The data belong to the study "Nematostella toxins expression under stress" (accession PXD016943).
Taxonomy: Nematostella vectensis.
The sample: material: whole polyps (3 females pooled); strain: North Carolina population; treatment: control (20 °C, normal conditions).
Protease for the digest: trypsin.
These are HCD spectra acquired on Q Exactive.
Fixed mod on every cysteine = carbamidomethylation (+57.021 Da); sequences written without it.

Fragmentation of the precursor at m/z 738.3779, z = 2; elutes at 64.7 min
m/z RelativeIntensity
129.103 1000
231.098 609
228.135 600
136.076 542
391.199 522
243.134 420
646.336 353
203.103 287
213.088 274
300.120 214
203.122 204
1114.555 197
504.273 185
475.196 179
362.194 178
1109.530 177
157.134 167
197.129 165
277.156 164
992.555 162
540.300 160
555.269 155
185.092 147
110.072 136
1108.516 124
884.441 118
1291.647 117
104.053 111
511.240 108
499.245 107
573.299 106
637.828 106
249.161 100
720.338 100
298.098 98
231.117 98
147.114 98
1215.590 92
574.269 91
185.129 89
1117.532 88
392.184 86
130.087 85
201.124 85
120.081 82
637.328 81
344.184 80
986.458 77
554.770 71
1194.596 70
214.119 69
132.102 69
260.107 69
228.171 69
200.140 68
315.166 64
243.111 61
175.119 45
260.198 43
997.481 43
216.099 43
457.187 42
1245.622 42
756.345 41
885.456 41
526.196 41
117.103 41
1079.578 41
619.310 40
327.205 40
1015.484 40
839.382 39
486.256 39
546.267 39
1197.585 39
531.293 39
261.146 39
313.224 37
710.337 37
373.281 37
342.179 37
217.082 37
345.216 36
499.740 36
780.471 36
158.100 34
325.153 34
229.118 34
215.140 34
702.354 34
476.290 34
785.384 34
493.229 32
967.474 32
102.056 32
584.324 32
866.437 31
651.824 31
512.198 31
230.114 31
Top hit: MVKPGAENSTVTEL
Certainty: near certain, 99%
Chemical formula: C62H106N16O23S | Mass error: +5.1 ppm | Explained intensity: 17% | Bond coverage: 7 of 13 | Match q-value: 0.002 | Protein match: Peptidase M24 domain-containing protein (NEMVEDRAFT_v1g171629, A7SKM1) | Species: Nematostella vectensis | Peptide ends: one end was not made by the enzyme
Fragment assignments: 132.102 [y1] | 261.146 [y2] | 362.194 [y3] | 1117.532 [y11] | 1245.622 [y12] | 231.117 [b2] | 584.324 [b6] | 1015.484 [b10] | 1114.555 [b11] | 1215.590 [b12] | 243.134 [y2-18] | 344.184 [y3-18] | 342.179 [b3-17] | 997.481 [b10-18] | 499.245 [b10-18^2+] | 499.740 [b10-17^2+] | 1197.585 [b12-18] | 203.122 [a2] | 102.056 [imm(E)] | 104.053 [imm(M)]